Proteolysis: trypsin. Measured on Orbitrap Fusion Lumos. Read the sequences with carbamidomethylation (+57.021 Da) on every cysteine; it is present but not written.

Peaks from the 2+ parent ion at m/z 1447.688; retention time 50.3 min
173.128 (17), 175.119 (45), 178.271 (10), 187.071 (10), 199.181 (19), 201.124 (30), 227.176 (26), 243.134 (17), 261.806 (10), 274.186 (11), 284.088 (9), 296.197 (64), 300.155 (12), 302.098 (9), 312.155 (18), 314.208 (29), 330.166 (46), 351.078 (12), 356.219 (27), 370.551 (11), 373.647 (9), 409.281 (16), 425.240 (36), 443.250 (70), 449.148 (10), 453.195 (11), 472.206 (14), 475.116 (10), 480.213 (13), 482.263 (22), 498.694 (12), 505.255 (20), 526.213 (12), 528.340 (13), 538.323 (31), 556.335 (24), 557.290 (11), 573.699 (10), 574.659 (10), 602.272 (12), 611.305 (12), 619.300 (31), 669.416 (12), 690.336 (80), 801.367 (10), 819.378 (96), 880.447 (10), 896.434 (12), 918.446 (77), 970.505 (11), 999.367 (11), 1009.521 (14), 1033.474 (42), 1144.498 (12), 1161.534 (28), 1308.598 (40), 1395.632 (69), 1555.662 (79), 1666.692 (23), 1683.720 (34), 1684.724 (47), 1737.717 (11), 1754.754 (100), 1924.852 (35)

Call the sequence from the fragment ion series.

The neutral mass of the precursor (m/z 1447.688, 2+) is 2893.361 Da.

y series, read from the C-terminus, starting from water plus a proton (19.018):
y1 175.119: +156.101 = R
y2 274.186: +99.067 = V
y4 505.255: +231.069 = a gap that may be A + C(+57.02) (this step gives no order)
y5 619.300: +114.045 = N
y6 690.336: +71.036 = A
y7 819.378: +129.042 = E
y8 918.446: +99.068 = V
y9 1033.474: +115.028 = D
y10 1161.534: +128.060 = Q
y11 1308.598: +147.064 = F
y12 1395.632: +87.034 = S
y13 1555.662: +160.030 = C(+57.02)
y14 1683.720: +128.058 = Q
y15 1754.754: +71.034 = A
y17 1924.852: +170.098 = a gap that may be A + V, or G + L/I (this step gives no order)
Step from the final y ion to the whole peptide (MH+): 969.52 = an unresolved gap

b ions read from the N-terminal end; the starting point is a proton (1.007):
b2 227.176: +226.169 = a mass that would fit L/I + L/I
b3 314.208: +87.032 = S
b5 556.335: +242.127 = a gap that may be E + L/I, or K + N (this step gives no order)
b6 669.416: +113.081 = L/I
b? 970.505: +301.089 = a gap that may be D + W (this step gives no order)

That gives {226.169}S{242.127}L{301.089}{170.098}AQCSFQDVEAN{231.069}VR; these steps do not settle the rest. L = Leu or Ile.

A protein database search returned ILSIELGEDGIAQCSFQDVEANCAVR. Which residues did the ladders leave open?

IL weighs 226.168, for the gap of 226.169.
IE weighs 242.127, for the gap of 242.127.
GED weighs 301.091, for the gap of 301.089.
GI weighs 170.106, for the gap of 170.098.
C[Carbamidomethyl]A weighs 231.068, for the gap of 231.069.
Whole peptide: calculated 2893.359 Da, measured 2893.361.

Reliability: secure, 99%
Peaks accounted for:
ion	m/z
y1	175.119
y2	274.186
y4	505.255
y5	619.300
y6	690.336
y7	819.378
y8	918.446
y9	1033.474
y10	1161.534
y11	1308.598
y12	1395.632
y13	1555.662
y14	1683.720
y15	1754.754
y17	1924.852
b2	227.176
b3	314.208
b5	556.335
b6	669.416
b9	970.505
y5-NH3	602.272
y7-H2O	801.367
y10-NH3	1144.498
y14-NH3	1666.692
y15-NH3	1737.717
b3-H2O	296.197
b4-H2O	409.281
b5-H2O	538.323
b10-H2O	1009.521
a2	199.181
a5	528.340
internal LS-CO	173.128
internal GE	187.071
internal LS	201.124
internal IE	243.134
internal GED-H2O	284.088
internal ELG	300.155
internal GED	302.098
internal SIE-H2O	312.155
internal SIE	330.166
internal IEL	356.219
internal LSIE	443.250
internal QDVE	472.206
y14 iso1	1684.724